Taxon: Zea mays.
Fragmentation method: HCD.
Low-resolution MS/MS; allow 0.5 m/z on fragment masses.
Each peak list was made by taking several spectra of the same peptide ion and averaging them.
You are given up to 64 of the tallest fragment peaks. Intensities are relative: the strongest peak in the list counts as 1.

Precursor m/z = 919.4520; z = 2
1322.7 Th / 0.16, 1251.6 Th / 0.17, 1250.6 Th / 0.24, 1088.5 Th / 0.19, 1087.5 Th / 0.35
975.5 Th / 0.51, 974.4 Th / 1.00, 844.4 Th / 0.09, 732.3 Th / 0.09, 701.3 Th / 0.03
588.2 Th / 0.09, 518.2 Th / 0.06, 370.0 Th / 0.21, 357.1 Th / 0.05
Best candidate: ESNGEAYLPDIYNKPK (60%)
Matched peaks: 974.4 (y8); 975.5 (y8 M+1); 1087.5 (y9); 1250.6 (y10); 370.0 (b4-H2O); 1088.5 (y9 M+1); 1251.6 (y10 M+1); 588.2 (b6)